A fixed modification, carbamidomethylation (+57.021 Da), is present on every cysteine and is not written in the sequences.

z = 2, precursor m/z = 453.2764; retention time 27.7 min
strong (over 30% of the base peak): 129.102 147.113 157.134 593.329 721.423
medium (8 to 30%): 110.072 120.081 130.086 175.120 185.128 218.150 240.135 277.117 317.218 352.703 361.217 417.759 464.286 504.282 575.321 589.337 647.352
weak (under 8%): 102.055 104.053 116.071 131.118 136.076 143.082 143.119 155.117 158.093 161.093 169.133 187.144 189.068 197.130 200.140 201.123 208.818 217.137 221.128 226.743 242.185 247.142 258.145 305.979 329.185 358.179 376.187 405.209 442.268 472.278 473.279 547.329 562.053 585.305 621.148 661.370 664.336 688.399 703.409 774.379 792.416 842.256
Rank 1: ALKEFVAK
Match confidence: 99%
Chemical formula: C43H72N10O11; Theoretical neutral mass: 904.5382 Da; Precursor error: +0.0 ppm; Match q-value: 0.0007; Source protein: NEDD8-activating enzyme E1 regulatory subunit (NAE1, Q13564); Position in protein: 310-317; Taxon: Homo sapiens; Precursor neutral mass: 904.538 Da; Residues the ladder does not order: none
Labelled peaks:
m/z 102.055: immonium E
m/z 120.081: immonium F
m/z 129.102: y1-H2O
m/z 130.086: y1-NH3
m/z 147.113: y1
m/z 157.134: a2
m/z 185.128: b2
m/z 200.140: y2-H2O
m/z 201.123: y2-NH3
m/z 218.150: y2
m/z 240.135: int KE-H2O
m/z 242.185: int LK
m/z 247.142: int FV
m/z 258.145: int KE
m/z 277.117: int EF
m/z 317.218: y3
m/z 352.703: y6-NH3++
m/z 361.217: y6++
m/z 376.187: int EFV
m/z 417.759: y7++
m/z 442.268: b4
m/z 464.286: y4
m/z 504.282: int KEFV
m/z 575.321: y5-H2O
m/z 589.337: b5
m/z 593.329: y5
m/z 688.399: b6
m/z 703.409: y6-H2O
m/z 721.423: y6

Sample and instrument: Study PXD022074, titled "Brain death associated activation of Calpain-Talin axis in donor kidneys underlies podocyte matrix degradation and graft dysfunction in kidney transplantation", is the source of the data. Sample species: Homo sapiens. Conditions of this sample: run type: fraction series; material: kidney cortex biopsy, pooled; fraction: gel slice 12. The peptides come from proteins digested with trypsin. MS instrument: Q Exactive HF.